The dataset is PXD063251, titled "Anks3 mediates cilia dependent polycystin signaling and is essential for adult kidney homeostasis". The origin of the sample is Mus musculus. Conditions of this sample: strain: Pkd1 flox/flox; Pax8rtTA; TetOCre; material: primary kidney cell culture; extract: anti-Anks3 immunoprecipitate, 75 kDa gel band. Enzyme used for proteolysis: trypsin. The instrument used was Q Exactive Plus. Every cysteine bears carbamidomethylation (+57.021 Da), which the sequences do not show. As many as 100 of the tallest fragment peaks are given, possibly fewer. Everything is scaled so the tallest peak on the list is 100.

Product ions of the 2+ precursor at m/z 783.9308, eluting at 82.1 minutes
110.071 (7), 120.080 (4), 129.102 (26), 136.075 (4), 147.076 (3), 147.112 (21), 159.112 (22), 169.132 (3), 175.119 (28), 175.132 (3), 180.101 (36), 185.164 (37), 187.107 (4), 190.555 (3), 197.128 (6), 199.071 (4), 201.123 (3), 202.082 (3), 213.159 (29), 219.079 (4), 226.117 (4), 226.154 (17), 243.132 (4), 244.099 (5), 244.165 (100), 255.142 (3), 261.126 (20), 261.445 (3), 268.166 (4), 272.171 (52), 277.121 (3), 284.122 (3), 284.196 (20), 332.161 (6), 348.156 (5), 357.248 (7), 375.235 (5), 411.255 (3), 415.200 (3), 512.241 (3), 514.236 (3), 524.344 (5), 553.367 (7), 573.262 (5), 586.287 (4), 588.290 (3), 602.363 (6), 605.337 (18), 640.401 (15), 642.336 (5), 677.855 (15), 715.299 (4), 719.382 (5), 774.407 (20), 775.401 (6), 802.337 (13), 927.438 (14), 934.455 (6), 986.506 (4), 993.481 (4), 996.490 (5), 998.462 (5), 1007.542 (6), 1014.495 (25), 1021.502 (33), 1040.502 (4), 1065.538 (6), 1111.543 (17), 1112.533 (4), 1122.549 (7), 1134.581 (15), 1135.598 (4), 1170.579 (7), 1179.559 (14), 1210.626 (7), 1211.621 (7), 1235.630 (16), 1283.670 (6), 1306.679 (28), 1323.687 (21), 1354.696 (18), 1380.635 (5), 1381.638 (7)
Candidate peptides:
  IVALM[Dioxidation]ETHSPVLPK - probable, 90%
Elemental formula: C70H119N17O21S
Calculated mass: 1565.8487 Da
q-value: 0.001
Organism: Mus musculus
Measured neutral mass: 1565.847 Da
Assignments: imm H = 110.071, y1-18 = 129.102, y1 = 147.112, a2 = 185.164, b2 = 213.159, y2-18 = 226.154, y2 = 244.165, b3 = 284.196, int ALM[Dioxidation] = 348.156, y3 = 357.248, y5 = 553.367, y6 = 640.401, y11^2 = 642.336, y12^2 = 677.855, b9-18 = 996.490, y9 = 1007.542, b9 = 1014.495, b10 = 1111.543, y10 = 1170.579, b11 = 1210.626, b11 13C = 1211.621, y11 = 1283.670, b12 = 1323.687, y12 = 1354.696